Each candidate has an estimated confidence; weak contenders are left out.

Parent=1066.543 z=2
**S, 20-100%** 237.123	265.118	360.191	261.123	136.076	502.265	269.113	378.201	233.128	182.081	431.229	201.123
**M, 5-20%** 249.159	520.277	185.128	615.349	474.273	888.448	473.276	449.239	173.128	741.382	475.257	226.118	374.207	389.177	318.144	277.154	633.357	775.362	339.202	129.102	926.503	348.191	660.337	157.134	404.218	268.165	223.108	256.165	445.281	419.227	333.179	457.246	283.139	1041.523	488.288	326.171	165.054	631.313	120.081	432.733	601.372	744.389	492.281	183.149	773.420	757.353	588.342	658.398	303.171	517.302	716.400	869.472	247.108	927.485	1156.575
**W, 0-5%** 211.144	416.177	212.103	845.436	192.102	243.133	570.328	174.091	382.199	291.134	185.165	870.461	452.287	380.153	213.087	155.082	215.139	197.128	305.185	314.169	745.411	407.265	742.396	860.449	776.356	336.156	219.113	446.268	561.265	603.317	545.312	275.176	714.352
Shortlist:
1. TYLAALETLDN(deam)GKPYVISY (prob. 0.99)
Modified residues: deamidation on N11
Formula: C99H150N20O32
Calculated mass: 2131.0725 Da
Intensity explained: 67%
From protein: Aldehyde dehydrogenase, mitochondrial (ALDH2, P05091)
Position in protein: 117-135
Measured neutral mass: 2131.071 Da
Annotation:
136.08,Imm-Y
157.13,internal LA-CO
173.13,internal IS-CO
182.08,y1
185.13,internal LA
197.13,internal TL-H2O
201.12,internal IS
215.14,internal TL
233.13,internal PY-CO
237.12,a2
243.13,internal LE
247.11,b2-H2O
249.16,internal YL-CO
256.17,internal LAA
261.12,internal PY
265.12,b2
269.11,y2
277.15,internal YL
314.17,internal ALE
348.19,internal YLA
360.19,b3-H2O
378.20,b3
382.20,y3
416.18,internal DN(deam)GK
419.23,internal YLAA
431.23,b4-H2O
449.24,b4
473.28,internal PYVI
488.29,internal KPYV
492.28,a5
502.27,b5-H2O
520.28,b5
615.35,b6-H2O
633.36,b6
741.38,y6
744.39,b7-H2O
845.44,b8-H2O
869.47,y7
926.50,y8
1041.52,y9

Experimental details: The biological material was derived from Homo sapiens. The data were collected using HCD fragmentation.